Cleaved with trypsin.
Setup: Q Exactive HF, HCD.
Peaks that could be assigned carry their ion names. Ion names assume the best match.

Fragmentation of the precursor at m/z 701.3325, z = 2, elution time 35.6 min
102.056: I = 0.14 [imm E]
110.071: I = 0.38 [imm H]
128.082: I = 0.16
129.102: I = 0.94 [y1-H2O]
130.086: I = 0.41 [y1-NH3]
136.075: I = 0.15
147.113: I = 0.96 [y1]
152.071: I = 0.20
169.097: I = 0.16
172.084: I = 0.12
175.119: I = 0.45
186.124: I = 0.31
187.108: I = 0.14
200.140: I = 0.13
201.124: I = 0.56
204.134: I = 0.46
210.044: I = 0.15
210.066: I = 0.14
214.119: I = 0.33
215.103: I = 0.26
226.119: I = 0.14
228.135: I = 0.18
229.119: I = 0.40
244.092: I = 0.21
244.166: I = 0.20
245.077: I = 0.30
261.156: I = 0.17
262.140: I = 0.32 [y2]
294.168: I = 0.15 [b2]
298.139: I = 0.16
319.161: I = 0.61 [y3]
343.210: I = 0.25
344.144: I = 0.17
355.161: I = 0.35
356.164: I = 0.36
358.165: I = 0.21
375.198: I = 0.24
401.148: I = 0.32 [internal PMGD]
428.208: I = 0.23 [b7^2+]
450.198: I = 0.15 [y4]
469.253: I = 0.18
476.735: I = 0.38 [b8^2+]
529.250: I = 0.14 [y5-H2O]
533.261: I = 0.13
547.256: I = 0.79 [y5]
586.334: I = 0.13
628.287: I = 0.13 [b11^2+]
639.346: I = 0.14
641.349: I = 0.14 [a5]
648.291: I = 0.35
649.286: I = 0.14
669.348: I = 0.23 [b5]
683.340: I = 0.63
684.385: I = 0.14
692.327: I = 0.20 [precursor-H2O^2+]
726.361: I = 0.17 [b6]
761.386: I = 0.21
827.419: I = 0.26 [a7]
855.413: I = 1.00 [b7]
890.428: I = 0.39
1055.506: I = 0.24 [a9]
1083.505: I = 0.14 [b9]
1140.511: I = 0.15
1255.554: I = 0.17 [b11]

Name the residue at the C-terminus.
Residue: lysine (K).

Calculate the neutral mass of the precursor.
1400.650 Da, where the mass equals 2 times (m/z − 1.00728).

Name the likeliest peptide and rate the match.
HREFVGEPMGDK
P(correct): 99%

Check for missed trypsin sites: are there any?
1 skipped, after R2.

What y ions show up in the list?
y1, y2, y3, y4 and y5.